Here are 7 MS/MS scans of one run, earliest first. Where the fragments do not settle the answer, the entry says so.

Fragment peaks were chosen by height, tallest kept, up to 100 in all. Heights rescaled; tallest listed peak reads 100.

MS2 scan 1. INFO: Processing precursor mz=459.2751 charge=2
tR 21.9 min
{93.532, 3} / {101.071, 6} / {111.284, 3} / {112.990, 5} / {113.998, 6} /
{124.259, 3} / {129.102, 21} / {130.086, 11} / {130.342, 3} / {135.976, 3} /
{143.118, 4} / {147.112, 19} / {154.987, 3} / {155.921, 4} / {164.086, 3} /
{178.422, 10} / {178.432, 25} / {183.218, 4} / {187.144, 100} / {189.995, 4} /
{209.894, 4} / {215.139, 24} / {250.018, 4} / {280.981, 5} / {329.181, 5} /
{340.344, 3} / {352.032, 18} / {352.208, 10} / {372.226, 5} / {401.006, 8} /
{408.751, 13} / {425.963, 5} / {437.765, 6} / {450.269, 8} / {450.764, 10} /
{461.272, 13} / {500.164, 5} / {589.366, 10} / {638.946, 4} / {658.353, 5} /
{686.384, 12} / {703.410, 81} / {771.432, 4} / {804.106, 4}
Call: TLNKNSLK (prob. 99%)
Calculated mass: 916.5342 Da; From protein: Apolipoprotein B-100 (APOB, P04114)
Assignments:
147.112: y1 +K
461.272: y4 +NSL
589.366: y5 +K
703.410: y6 +N
352.208: y6(2+)
408.751: y7(2+) +L
215.139: b2 +TL
329.181: b3 +N
658.353: b6 +KNS
771.432: b7 +L
129.102: y1-18
130.086: y1-17
686.384: y6-17
187.144: a2
450.269: p-18(2+)
450.764: p-17(2+)

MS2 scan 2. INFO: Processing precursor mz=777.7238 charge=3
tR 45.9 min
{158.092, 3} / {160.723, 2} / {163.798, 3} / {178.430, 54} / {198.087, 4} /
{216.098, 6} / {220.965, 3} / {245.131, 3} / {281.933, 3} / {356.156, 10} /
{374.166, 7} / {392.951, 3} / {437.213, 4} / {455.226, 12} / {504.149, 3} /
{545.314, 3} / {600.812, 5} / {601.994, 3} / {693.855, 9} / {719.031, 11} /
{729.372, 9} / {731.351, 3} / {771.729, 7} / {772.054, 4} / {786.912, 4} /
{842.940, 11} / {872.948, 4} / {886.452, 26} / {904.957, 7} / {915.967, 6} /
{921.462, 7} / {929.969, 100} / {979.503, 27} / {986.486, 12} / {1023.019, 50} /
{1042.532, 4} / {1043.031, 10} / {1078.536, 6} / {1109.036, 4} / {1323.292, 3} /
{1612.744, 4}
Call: not identified

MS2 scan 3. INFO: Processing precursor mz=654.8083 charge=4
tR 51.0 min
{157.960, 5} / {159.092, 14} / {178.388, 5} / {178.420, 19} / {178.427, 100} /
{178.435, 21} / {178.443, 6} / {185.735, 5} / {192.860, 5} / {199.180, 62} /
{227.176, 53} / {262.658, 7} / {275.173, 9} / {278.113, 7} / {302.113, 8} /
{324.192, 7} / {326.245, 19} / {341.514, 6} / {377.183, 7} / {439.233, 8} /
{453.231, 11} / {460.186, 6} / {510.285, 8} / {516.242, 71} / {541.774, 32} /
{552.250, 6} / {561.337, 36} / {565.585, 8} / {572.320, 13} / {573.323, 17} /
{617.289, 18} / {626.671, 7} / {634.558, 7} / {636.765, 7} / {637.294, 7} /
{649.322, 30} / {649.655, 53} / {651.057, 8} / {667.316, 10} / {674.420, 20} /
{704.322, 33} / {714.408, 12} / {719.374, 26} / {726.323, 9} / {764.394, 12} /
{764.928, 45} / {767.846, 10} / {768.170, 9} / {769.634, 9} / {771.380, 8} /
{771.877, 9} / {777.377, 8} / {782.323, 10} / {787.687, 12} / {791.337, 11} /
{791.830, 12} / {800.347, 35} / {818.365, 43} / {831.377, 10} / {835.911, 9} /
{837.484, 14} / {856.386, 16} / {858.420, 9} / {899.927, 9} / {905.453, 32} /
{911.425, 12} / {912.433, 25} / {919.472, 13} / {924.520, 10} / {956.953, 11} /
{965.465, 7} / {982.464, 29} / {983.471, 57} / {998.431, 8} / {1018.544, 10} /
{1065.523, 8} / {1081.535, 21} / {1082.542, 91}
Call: unassigned

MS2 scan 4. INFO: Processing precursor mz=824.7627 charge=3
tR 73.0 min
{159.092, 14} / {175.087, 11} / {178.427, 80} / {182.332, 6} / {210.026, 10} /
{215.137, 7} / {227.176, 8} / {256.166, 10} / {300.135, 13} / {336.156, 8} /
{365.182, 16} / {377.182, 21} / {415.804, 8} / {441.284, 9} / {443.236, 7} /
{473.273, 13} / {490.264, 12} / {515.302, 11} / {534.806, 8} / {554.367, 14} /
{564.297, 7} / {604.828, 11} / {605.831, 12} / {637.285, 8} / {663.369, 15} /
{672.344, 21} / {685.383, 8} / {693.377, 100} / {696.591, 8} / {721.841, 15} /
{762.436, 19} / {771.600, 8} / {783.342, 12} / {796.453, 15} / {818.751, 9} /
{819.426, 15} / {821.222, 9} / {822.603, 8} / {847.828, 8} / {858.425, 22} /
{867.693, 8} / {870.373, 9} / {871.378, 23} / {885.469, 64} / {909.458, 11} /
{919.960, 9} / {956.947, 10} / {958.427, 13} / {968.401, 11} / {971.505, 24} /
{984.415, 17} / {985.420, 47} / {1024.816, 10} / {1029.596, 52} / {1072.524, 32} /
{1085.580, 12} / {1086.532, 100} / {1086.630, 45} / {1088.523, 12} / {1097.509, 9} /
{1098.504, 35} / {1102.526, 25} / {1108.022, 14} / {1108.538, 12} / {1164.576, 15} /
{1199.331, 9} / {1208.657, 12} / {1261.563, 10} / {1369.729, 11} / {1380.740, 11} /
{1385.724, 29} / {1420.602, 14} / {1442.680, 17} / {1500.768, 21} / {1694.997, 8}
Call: FSRNYQLYKSVSLPSLDPASAK as its M+1 isotope (prob. 50%)
Assignments:
473.273: y5
885.469: y9
443.236: y9(2+)
1085.580: y11 +SL
909.458: b7
1072.524: b8 +Y
818.751: p-17(3+)

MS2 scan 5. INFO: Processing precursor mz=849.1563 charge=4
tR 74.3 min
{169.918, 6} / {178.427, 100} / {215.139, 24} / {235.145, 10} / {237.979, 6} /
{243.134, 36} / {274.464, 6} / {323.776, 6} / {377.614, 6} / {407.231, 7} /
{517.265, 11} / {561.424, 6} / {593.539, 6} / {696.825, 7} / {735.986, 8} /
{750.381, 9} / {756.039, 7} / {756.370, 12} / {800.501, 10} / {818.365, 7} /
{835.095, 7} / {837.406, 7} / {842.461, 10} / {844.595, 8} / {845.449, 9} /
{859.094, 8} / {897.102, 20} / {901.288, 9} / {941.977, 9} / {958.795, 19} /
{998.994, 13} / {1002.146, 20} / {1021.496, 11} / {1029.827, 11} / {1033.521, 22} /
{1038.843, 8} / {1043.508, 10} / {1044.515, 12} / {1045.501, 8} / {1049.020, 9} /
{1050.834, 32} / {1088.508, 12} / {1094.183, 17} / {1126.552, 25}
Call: IEFEW[+15.9949]NTGTNVDTKKMTSNFPVDLSDYPK as its M+1 isotope (prob. 30%); IEFEWNTGTNVDTKKM[+15.9949]TSNFPVDLSDYPK as its M+1 isotope (prob. 30%)
The peaks do not settle the modification site.
Assignments for the first candidate:
407.231: y3 +YPK
837.406: y7
1033.521: y9 +PV
517.265: y9(2+)
1043.508: y18(2+)
958.795: y25(3+)
1050.834: y27(3+) +FE
243.134: b2 +IE
215.139: a2

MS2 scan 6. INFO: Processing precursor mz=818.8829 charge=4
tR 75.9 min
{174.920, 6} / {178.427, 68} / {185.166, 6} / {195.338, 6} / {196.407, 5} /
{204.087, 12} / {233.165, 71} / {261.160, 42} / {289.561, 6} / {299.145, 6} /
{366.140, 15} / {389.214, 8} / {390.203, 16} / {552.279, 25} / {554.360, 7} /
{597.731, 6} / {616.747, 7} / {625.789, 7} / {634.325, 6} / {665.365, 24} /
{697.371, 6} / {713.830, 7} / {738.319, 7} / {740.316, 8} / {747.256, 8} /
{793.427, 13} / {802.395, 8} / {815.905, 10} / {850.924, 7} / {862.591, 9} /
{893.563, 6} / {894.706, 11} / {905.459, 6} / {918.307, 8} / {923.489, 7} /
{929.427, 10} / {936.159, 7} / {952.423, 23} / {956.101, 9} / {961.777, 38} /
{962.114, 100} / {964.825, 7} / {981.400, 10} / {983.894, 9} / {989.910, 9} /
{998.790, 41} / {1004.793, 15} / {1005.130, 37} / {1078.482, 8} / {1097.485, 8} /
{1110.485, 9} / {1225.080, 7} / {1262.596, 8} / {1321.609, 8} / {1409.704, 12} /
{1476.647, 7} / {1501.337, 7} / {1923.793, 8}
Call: FLEPFDID[-18.0106]DHQQVHC[+57.0215]PYDQLQIYANGK (prob. 15%); FLEPFDIDD[-18.0106]HQQVHC[+57.0215]PYDQLQIYANGK (prob. 15%); FLEPFD[-18.0106]IDDHQQVHC[+57.0215]PYDQLQIYANGK (prob. 5%)
The peaks do not settle the modification site.
Assignments for the first candidate:
389.214: y4
552.279: y5 +Y
665.365: y6 +I
793.427: y7 +Q
1409.704: y12
1262.596: y21(2+)
929.427: y23(3+) +FD
961.777: y24(3+) +P
1004.793: y25(3+) +E
261.160: b2 +FL
390.203: b3 +E
634.325: b5 +PF
962.114: b23(3+)
233.165: a2
1005.130: y25(3+) M+1

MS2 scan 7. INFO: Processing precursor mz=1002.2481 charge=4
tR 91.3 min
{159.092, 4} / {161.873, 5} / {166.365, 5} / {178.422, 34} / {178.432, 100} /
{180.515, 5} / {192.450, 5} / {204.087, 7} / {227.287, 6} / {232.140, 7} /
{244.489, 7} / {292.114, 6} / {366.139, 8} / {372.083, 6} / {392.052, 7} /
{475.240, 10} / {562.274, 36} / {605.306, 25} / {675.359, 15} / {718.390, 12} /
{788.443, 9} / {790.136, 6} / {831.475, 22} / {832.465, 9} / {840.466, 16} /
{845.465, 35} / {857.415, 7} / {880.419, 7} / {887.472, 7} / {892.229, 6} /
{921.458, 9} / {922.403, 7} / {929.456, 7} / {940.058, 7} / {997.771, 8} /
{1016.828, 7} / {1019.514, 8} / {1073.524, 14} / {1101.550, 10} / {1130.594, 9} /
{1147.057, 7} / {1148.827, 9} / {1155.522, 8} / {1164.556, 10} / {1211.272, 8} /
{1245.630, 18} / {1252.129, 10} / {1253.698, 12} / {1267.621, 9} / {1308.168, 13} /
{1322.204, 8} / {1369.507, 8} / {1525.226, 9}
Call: LKDPVKMGPTVSPICLPGTSSDYNLM[+15.9949]DGDLGLISGWGR (prob. 65%); LKDPVKMGPTVSPICLP[+15.9949]GTSSDYNLMDGDLGLISGWGR (prob. 20%)
The peaks do not settle the modification site.
From protein: Complement C1s subcomponent (C1S, P09871)
Assignments for the first candidate:
232.140: y2 +GR
475.240: y4 +GW
562.274: y5 +S
675.359: y6 +I
788.443: y7 +L
845.465: y8 +G
1130.594: y11 +GDL
1245.630: y12 +D
1253.698: b12
840.466: b16(2+)
1016.828: b29(3+)
1073.524: b31(3+) +LG
1155.522: y22-17(2+)
159.092: imm(W)

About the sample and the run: Taxonomy: Homo sapiens. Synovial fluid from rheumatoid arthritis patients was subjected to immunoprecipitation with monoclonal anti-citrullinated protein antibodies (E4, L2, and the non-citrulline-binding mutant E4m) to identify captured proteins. Sample conditions: material: synovial fluid, immunoprecipitated; clinical group: rheumatoid arthritis. Enzymatic digestion was performed using trypsin. MS instrument: Orbitrap Fusion Lumos | fragmentation: HCD.